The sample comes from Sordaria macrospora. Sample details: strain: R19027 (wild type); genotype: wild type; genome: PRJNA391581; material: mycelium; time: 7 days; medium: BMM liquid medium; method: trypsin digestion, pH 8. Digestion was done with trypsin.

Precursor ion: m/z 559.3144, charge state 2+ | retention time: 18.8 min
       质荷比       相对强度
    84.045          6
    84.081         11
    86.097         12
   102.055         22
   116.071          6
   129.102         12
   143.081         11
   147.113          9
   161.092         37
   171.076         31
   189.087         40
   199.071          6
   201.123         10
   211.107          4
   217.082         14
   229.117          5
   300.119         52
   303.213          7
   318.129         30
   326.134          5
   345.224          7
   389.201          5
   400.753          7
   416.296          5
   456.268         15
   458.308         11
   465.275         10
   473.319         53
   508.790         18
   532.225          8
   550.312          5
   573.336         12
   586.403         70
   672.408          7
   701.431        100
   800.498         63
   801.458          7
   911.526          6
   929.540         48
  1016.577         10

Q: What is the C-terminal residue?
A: K (lysine).

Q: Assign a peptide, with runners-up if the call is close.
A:
- TSEVDLGIRK: 0.99

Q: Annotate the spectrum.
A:
imm(E-H2O)	84.05
imm(K-NH3)	84.08
imm(L/I)	86.10
imm(E)	102.06
y1-H2O+	129.10
y1+	147.11
a2+	161.09
b2-H2O+	171.08
b2+	189.09
SE-H2O internal	199.07
EV-CO internal	201.12
EV-H2O internal	211.11
SE internal	217.08
EV internal	229.12
b3-H2O+	300.12
y2+	303.21
b3+	318.13
y7++	400.75
y3+	416.30
y8-H2O++	456.27
y8++	465.28
y4+	473.32
y9++	508.79
b5+	532.23
prec-H2O++	550.31
y5+	586.40
y6+	701.43
y7+	800.50
y8-H2O+	911.53
y8+	929.54
y9+	1016.58